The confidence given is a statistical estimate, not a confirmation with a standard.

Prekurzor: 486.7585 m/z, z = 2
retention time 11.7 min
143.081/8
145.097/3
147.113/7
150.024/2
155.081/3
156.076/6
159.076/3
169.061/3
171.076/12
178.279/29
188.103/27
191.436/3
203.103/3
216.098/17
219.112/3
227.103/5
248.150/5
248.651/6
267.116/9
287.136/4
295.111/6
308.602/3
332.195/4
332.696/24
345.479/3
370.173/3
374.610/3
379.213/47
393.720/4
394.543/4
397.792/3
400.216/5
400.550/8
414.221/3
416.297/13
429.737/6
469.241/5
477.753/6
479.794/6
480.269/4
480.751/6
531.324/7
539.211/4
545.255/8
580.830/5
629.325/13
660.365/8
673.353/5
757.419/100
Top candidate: NTPEDLRK, probability 0.99
Elemental formula: C40H69N13O15
Monoisotopic mass: 971.5036 Da
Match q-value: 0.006
Precursor neutral mass: 971.502 Da
Order not shown by the fragments: L6-R7
Ions assigned:
m/z 757.42: y6
m/z 379.21: y6(2+)
m/z 188.10: a2
m/z 216.10: b2
m/z 416.30: y3
m/z 660.37: y5
m/z 147.11: y1
m/z 531.32: y4
m/z 477.75: prec-H2O(2+)
m/z 429.74: y7(2+)
m/z 227.10: PE internal
m/z 539.21: b5-H2O

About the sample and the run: The study covers Homo sapiens and Mus musculus. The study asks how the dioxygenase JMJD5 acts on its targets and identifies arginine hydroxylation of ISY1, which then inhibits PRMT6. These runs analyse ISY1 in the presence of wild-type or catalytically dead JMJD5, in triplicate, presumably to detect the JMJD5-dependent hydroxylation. The sample: genotype: JMJD5 catalytically dead mutant. The proteins had been digested by trypsin. The fragmentation method was HCD, and the measurements were made on Orbitrap Fusion Lumos.